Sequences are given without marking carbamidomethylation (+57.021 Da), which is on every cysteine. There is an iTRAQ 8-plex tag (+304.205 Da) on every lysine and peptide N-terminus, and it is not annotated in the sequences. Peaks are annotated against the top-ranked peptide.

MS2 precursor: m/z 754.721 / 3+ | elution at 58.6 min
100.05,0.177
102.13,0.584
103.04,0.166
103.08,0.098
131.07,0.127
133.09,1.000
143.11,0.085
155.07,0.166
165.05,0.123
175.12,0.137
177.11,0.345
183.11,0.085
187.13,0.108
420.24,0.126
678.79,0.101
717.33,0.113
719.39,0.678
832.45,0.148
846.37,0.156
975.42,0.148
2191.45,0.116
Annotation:
y1: 175.12
b1: 420.24
y6: 717.33
b4: 719.39
y7: 846.37
y8: 975.42
Rank 1: DLDALGTALLEEAENNNR, 0.90
Mods: only the fixed ones | Molecular formula: C87[13C]7H156N27[15N]O36 | Calculated mass: 2261.1442 Da | Share of listed intensity explained: 28% | Cleavages seen: 6 of 17 | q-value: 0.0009 | Residues the ladder does not order: L2-A4, L5-L10, A13-N17

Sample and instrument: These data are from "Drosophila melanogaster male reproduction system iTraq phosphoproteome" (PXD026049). Organism(s): Drosophila melanogaster. Experimental condition: material: male reproductive system (testis, accessory gland, ejaculatory duct, ejaculatory bulb); extract: TiO2 phosphopeptide enrichment; mixed conditions: Wolbachia wMel-infected and uninfected males, 3 replicates each. The proteins had been digested by trypsin. Acquisition details: instrument Q Exactive HF, fragmentation HCD.